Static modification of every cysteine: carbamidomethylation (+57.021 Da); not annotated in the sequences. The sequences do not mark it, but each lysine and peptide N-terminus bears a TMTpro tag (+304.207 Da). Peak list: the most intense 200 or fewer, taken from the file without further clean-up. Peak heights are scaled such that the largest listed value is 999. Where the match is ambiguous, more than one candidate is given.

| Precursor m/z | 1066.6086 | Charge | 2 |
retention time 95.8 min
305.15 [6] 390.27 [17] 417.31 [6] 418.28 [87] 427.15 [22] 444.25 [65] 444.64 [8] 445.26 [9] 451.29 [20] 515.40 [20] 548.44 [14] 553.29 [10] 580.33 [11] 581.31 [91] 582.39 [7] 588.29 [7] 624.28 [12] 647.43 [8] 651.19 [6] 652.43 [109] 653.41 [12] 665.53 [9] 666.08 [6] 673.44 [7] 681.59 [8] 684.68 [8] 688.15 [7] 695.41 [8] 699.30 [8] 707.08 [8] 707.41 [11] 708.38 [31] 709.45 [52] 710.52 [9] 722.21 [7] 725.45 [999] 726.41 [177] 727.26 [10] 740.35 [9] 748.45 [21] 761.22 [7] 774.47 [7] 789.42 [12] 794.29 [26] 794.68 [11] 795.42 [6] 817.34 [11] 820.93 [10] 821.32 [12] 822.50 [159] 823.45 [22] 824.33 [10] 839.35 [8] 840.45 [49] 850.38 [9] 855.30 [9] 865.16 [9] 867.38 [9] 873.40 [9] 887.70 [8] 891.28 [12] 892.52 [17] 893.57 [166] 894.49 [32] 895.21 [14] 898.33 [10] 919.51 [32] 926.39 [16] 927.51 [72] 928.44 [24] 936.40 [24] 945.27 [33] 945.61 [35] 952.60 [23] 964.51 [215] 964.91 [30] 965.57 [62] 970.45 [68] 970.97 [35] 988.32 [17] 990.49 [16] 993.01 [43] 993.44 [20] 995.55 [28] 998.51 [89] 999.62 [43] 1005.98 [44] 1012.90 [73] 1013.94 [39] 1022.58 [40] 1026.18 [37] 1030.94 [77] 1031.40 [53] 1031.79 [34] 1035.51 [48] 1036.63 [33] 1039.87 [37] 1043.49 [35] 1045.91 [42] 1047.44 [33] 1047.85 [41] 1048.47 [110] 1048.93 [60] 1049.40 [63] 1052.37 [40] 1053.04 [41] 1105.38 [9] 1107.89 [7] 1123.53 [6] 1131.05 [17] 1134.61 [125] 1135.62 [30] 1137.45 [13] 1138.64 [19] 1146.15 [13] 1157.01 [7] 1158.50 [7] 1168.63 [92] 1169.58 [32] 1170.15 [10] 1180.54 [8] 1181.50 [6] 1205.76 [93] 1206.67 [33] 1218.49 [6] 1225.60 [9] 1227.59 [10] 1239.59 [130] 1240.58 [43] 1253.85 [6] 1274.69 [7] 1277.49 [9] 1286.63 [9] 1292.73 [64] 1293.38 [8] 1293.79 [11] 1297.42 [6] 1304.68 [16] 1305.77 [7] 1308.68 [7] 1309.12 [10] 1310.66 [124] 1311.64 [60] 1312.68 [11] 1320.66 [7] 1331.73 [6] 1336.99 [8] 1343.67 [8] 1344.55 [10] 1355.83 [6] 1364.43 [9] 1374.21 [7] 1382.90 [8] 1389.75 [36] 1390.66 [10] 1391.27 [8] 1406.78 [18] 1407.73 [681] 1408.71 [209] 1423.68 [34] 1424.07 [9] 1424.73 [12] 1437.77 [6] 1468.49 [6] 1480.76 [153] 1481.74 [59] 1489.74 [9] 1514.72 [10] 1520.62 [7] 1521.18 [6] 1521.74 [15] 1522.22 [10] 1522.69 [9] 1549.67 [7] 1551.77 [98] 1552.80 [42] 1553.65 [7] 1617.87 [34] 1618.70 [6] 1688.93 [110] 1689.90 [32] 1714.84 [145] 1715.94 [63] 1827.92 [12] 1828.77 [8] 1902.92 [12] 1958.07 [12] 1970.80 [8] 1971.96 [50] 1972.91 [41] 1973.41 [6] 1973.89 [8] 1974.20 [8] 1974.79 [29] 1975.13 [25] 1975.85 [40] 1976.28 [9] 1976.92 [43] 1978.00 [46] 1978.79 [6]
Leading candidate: LYAGLAAVAASDPLAPATR, 0.99
Mods: only the fixed ones | Chemical formula: C90[13C]7H159N23[15N]2O28 | Theoretical neutral mass: 2131.1962 Da | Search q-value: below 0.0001 | Protein match: Uncharacterized protein (KY5_4970, A0A291QEJ6) | Location: 118-136 | Stretches of unproven order: V8-A9, P13-L14, P16-R19
Annotated peaks: 725.45 y7 | 1407.73 b12 | 964.51 b7 | 1408.71 b12 13C | 726.41 y7 13C | 893.57 b6 | 822.50 b5 | 1480.76 y16 | 1714.84 y18 | 1239.59 y13 | 1134.61 b9 | 1310.66 y14 | 1688.93 b15 | 652.43 b3 | 1551.77 y17 | 1205.76 b10 | 1168.63 y12 | 581.31 b2 | 998.51 y10 | 418.28 b1 | 927.51 y9 | 444.25 y4 | 1715.94 y18 13C | 1311.64 y14 13C | 1481.74 y16 13C | 709.45 b4 | 840.45 y8 | 999.62 y10 13C | 1240.58 y13 13C | 1552.80 y17 13C | 1389.75 b12-H2O | 1617.87 b14 | 1423.68 y15 | 1206.67 b10 13C | 1689.90 b15 13C | 894.49 b6 13C | 1169.58 y12 13C | 708.38 y7-NH3 | 1135.62 b9 13C | 928.44 y9 13C | 427.15 y4-NH3 | 653.41 b3 13C | 1390.66 b12-H2O 13C | 710.52 b4 13C | 582.39 b2 13C | 1618.70 b14 13C

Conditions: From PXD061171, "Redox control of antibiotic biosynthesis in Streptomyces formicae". Taxonomy: Streptomyces formicae. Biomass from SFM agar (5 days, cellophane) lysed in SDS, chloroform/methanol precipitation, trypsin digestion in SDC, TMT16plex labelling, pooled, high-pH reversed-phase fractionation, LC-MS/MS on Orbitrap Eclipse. The sample: material: whole-cell biomass; medium: SFM agar; time: 5 days growth. The proteins were cleaved with trypsin. Recorded with CID fragmentation (instrument: Orbitrap Eclipse). Fragment tolerance: 0.5 m/z.